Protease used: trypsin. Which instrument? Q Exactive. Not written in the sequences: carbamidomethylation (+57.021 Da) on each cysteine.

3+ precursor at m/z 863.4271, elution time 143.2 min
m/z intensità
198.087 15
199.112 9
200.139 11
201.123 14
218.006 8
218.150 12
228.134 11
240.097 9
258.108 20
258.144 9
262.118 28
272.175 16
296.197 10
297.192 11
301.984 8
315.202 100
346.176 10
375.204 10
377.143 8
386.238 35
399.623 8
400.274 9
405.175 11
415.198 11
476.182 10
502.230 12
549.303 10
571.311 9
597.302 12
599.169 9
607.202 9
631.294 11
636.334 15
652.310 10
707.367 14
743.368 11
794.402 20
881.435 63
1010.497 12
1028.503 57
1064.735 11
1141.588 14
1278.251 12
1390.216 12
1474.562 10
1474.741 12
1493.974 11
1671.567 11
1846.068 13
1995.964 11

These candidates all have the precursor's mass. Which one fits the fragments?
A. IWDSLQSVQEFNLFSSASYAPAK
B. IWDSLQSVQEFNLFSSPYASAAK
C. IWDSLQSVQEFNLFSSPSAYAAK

Option A. Match counts for b and y ions: 13 for A, 9 for B and 9 for C.

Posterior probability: 0.99
Fragment assignments: {"200.139": "y2-H2O", "201.123": "y2-NH3", "218.150": "y2", "228.134": "internal VQ", "240.097": "internal QE-H2O", "258.108": "internal QE", "262.118": "internal FN", "272.175": "a2", "297.192": "y3-H2O", "315.202": "y3", "375.204": "internal FNL", "386.238": "y4", "405.175": "internal QEF", "415.198": "b3", "502.230": "b4", "549.303": "y5", "597.302": "b5-H2O", "636.334": "y6", "707.367": "y7", "743.368": "b6", "794.402": "y8", "881.435": "y9", "1010.497": "y10-H2O", "1028.503": "y10", "1141.588": "y11"}